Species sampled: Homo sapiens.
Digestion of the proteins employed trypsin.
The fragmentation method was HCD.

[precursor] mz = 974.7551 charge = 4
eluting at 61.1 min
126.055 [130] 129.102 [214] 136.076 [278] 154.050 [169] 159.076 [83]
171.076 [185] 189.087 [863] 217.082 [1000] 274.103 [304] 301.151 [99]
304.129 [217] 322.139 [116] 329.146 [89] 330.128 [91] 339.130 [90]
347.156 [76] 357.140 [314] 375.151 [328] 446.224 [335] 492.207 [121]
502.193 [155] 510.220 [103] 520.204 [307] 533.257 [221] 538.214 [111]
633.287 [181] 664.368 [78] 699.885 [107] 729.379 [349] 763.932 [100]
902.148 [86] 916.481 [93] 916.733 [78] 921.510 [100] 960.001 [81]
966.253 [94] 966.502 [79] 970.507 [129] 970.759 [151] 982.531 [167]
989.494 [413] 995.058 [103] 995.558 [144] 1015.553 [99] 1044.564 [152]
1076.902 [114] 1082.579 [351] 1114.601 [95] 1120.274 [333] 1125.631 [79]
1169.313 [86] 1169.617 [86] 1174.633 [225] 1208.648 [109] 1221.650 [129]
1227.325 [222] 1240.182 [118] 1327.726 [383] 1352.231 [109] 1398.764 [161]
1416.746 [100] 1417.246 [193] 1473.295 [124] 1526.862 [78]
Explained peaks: 446.224 is y4 | 533.257 is y5 | 729.379 is y7 | 989.494 is y9 | 1327.726 is y12 | 664.368 is y12(2+) | 1398.764 is y13 | 699.885 is y13(2+) | 1526.862 is y14 | 763.932 is y14(2+) | 995.058 is y18(2+) | 1240.182 is y22(2+) | 1352.231 is y24(2+) | 1416.746 is y25(2+) | 1473.295 is y26(2+) | 982.531 is y26(3+) | 1015.553 is y27(3+) | 1044.564 is y28(3+) | 1082.579 is y29(3+) | 1120.274 is y30(3+) | 1174.633 is y31(3+) | 1227.325 is y33(3+) | 217.082 is b2 | 274.103 is b3 | 375.151 is b4 | 538.214 is b5 | 129.102 is y1-H2O | 357.140 is b4-H2O | 520.204 is b5-H2O | 633.287 is b6-H2O | 189.087 is a2 | 347.156 is a4 | 510.220 is a5 | 970.507 is precursor-NH3(4+) | 159.076 is GT internal | 301.151 is NSV internal | 304.129 is GTY-H2O internal | 322.139 is GTY internal | 136.076 is Imm-Y | 970.759 is precursor-NH3(4+)+i | 995.558 is y18(2+)+i | 1417.246 is y25(2+)+i
Call: SEGTYLNSVIESHTEFIFTTIKAPLKPYPVSPSDK
Match probability: 99%
PTMs: none
Molecular formula: C179H275N41O56
Calculated mass: 3894.9931 Da
Explained intensity: 80%
Source protein: Isoleucine--tRNA ligase, cytoplasmic (IARS1, P41252)
Protein's organism: Homo sapiens
Observed mass: 3894.991 Da
Order taken from the database: S1-E2, S12-H13, T14-I17, F18-I21, P24-K26, P27-Y28, P29-V30, P32-K35